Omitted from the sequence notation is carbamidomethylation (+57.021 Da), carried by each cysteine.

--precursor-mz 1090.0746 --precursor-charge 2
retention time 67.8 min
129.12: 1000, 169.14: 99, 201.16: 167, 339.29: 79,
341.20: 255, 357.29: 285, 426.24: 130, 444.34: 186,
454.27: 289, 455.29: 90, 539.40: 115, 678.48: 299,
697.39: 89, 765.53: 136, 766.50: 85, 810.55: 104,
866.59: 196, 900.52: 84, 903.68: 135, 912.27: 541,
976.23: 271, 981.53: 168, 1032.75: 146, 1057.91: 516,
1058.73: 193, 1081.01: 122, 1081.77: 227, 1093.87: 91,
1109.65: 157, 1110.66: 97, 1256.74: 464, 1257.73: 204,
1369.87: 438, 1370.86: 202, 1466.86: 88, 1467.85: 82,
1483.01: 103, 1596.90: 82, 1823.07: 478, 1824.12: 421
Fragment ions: 444.34 [y4] | 678.48 [y6] | 765.53 [y7] | 866.59 [y8] | 981.53 [y9] | 1109.65 [y10] | 1256.74 [y11] | 1369.87 [y12] | 1483.01 [y13] | 1596.90 [y14] | 1823.07 [y16] | 976.23 [y17^2+] | 1032.75 [y18^2+] | 454.27 [b4] | 697.39 [b6] | 810.55 [b7] | 129.12 [y1-H2O] | 201.16 [a2] | 357.29 [y3 or b3] | 426.24 [a4 or y4-H2O] | 912.27 [y16^2+ or b16^2+] | 1081.01 [precursor-H2O^2+] | 455.29 [b4 13C] | 766.50 [y7 13C] | 1110.66 [y10 13C] | 1257.73 [y11 13C] | 1370.86 [y12 13C] | 1824.12 [y16 13C]
Likeliest peptide: DLKPENILFQDTSPHSPIK
Estimated probability: 99%
Mods: none; Molecular formula: C98H155N25O31; Mass error: +1.2 ppm; Share of listed intensity explained: 78%; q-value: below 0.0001; Residues whose order the peaks leave open: P14-H15, S16-K19

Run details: Biological source: Toxoplasma gondii. Enzyme used for proteolysis: trypsin. The mass spectrometer used for acquisition was Orbitrap Eclipse. Expect fragment mass errors of up to 0.5 m/z.